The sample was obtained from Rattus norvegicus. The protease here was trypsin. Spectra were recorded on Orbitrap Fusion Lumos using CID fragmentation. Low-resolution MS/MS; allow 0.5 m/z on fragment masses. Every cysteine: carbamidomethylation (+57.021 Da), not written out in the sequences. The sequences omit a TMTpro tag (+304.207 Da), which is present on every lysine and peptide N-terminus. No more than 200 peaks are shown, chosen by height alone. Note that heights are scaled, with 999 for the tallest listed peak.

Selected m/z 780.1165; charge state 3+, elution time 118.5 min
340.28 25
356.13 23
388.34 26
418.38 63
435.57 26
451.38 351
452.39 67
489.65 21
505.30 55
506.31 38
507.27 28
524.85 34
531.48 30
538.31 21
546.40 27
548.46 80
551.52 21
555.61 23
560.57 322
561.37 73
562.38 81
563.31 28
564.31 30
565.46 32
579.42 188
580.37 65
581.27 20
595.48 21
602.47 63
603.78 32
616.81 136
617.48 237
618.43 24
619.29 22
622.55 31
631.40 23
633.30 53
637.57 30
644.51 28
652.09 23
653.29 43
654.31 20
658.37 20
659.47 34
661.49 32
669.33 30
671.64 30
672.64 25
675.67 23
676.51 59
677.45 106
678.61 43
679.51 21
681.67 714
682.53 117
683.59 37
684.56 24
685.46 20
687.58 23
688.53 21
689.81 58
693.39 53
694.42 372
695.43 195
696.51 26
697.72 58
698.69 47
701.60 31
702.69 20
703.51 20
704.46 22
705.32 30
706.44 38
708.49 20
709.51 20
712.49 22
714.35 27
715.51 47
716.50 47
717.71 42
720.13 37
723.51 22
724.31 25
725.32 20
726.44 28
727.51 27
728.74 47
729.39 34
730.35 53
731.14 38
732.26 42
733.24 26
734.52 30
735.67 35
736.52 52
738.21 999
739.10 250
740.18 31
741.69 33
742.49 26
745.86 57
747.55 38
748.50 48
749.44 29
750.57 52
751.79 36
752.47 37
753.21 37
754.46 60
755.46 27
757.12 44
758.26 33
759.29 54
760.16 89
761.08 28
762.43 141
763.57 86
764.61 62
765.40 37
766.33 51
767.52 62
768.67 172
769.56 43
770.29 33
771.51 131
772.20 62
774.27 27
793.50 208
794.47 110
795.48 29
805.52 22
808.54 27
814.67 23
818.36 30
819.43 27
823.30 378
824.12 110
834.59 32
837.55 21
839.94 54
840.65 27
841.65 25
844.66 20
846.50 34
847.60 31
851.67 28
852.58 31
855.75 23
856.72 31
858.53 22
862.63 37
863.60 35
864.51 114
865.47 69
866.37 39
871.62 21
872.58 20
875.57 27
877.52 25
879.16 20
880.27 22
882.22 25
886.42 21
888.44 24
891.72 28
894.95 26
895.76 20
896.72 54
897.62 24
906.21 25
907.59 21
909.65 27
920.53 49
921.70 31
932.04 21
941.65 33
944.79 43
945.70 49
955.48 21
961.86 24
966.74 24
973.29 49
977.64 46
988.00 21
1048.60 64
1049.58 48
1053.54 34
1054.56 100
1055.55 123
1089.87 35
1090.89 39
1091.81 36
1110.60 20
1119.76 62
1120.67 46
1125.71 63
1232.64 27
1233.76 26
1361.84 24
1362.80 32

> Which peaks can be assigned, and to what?
451.38: y1 +K, 579.42: y2 +Q, 694.42: y3 +D, 793.50: y4 +V, 864.51: y5 +A, 977.64: y6 +L, 418.38: b1 +L, 546.40: b2 +Q, 920.53: b5 +TCL, 1048.60: b6 +Q, 560.57: b7++ +A, 616.81: b8++ +L, 1361.84: b9 +E, 681.67: b9++, 738.21: b10++ +L, 823.30: b12++ +AV, 562.38: y2-NH3, 677.45: y3-NH3, 452.39: y1 M+1, 563.31: y2-NH3 M+1, 580.37: y2 M+1, 678.61: y3-NH3 M+1, 695.43: y3 M+1, 794.47: y4 M+1, 865.47: y5 M+1, 921.70: b5 M+1, 1049.58: b6 M+1

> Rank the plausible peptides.
1) LQTCLQALELAVDQK (high, 99%)